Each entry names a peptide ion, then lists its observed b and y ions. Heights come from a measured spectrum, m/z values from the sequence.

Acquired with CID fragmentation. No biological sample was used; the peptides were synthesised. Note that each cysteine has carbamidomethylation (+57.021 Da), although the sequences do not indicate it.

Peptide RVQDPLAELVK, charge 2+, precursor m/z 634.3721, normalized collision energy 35
246.181 60 y2+
355.203 10 b6++
359.265 70 y3+
384.235 20 b3+
390.722 50 b7++
455.243 200 b8++
488.308 40 y4+
499.262 999 b4+
511.785 100 b9++
559.345 30 y5+
561.319 20 b10++
596.315 20 b5+
709.399 110 b6+
769.482 819 y7+
780.436 110 b7+
884.509 10 y8+
909.479 470 b8+
1022.563 330 b9+
1111.636 20 y10+
1121.631 280 b10+

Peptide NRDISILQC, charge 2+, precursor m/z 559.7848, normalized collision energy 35
179.048 270 y1+
271.151 50 b2+
307.107 420 y2+
386.178 30 b3+
406.735 50 b7++
420.191 739 y3+
470.764 160 b8++
499.262 380 b4+
502.763 30 y8++
533.275 130 y4+
586.294 120 b5+
620.307 300 y5+
699.378 999 b6+
733.391 10 y6+
812.462 909 b7+
848.418 40 y7+
940.521 859 b8+

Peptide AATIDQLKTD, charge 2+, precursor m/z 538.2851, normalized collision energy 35
235.092 704 y2+
244.129 131 b3+
357.213 98 b4+
360.182 16 y6++
363.187 491 y3+
416.724 33 y7++
421.243 115 b8++
467.248 508 y8++
471.766 328 b9++
472.240 524 b5+
476.271 344 y4+
502.767 246 y9++
600.299 98 b6+
604.330 508 y5+
713.383 540 b7+
719.357 704 y6+
832.441 213 y7+
841.478 999 b8+
933.489 197 y8+
942.525 164 b9+

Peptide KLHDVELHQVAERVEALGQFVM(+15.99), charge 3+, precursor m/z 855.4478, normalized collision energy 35
265.122 50 y2+
412.190 80 y3+
494.272 20 b4+
540.249 20 y4+
550.796 30 b9++
593.341 10 b5+
597.270 160 y5+
600.330 30 b10++
635.849 30 b11++
700.370 30 b12++
710.354 90 y6+
722.383 80 b6+
778.421 70 b13++
781.391 170 y7+
827.955 190 b14++
835.467 40 b7+
892.476 340 b15++
910.434 20 y8+
921.980 20 y16++
927.995 320 b16++
972.526 20 b8+
984.537 999 b17++
986.501 20 y17++
1009.502 20 y9+
1013.047 160 b18++
1036.036 30 y18++
1077.077 689 b19++
1093.549 20 y19++
1150.611 719 b20++
1162.079 40 y20++
1200.145 859 b21++
1218.621 40 y21++
1365.683 10 y12+

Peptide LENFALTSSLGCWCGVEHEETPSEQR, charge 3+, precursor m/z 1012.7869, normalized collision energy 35
357.177 20 b3+
504.245 20 b4+
556.752 10 y9++
575.282 60 b5+
616.305 60 y5+
621.273 20 y10++
688.366 50 b6+
699.318 80 y12++
717.353 50 y6+
779.334 80 y13++
789.414 50 b7+
846.395 40 y7+
872.373 100 y14++
876.446 40 b8+
952.389 220 y15++
963.478 60 b9+
975.438 50 y8+
980.899 999 y16++
1037.441 300 y17++
1076.562 40 b10+
1080.957 370 y18++
1124.473 470 y19++
1133.584 30 b11+
1160.504 30 b20++
1174.997 759 y20++
1211.028 10 b21++
1231.539 500 y21++
1241.539 20 y10+
1259.554 10 b22++
1267.058 350 y22++
1340.608 90 y11+
1367.592 10 b24++
1397.629 130 y12+
1479.694 10 b13+

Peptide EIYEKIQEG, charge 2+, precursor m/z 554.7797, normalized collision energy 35
205.082 170 y2+
243.134 120 b2+
287.663 10 y5++
333.140 170 y3+
406.197 30 b3+
433.716 470 y7++
446.225 150 y4+
452.742 50 b7++
490.258 40 y8++
517.264 999 b8++
535.240 50 b4+
574.320 569 y5+
663.335 50 b5+
703.362 310 y6+
776.419 60 b6+
866.425 539 y7+
904.477 170 b7+